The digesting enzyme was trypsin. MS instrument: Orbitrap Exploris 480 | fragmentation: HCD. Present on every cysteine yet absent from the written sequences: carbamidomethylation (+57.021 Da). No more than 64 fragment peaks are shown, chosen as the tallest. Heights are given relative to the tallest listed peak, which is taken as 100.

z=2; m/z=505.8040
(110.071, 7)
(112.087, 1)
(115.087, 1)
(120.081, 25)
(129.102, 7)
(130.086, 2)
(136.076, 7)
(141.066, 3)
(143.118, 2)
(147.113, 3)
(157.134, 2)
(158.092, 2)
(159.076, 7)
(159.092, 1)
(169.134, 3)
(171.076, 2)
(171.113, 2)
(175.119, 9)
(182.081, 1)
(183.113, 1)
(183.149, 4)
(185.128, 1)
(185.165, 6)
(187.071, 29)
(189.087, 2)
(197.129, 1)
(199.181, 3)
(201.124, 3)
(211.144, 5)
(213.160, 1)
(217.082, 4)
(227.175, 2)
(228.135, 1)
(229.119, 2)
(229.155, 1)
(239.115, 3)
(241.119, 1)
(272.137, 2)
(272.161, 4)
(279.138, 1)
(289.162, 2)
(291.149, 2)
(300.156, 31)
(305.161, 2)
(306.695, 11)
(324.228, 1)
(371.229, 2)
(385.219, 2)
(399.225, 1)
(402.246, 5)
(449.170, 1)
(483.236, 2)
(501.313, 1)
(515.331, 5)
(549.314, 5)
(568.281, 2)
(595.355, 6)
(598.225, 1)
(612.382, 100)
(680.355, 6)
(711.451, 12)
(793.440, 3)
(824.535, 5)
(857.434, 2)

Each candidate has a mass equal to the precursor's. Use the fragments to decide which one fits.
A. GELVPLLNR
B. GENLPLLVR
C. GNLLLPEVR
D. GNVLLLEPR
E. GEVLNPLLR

Answer: A

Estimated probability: 99%
Peak annotations: 612.382 [y5], 300.156 [b3], 187.071 [b2], 711.451 [y6], 306.695 [y5(2+)], 175.119 [y1], 159.076 [a2], 595.355 [y5-17], 185.165 [int(LV-28)], 824.535 [y7], 402.246 [y3], 515.331 [y4], 211.144 [int(PL)], 272.161 [a3], 183.149 [int(PL-28)], 199.181 [int(LL-28)], 169.134 [int(VP-28)], 227.175 [int(LL)], 272.137 [y2-17], 289.162 [y2], 371.229 [a4], 385.219 [y3-17], 158.092 [y1-17], 197.129 [int(VP)], 324.228 [int(PLL)], 213.160 [int(LV)], 112.087 [R-17 immonium], 228.135 [int(LN)], 399.225 [b4]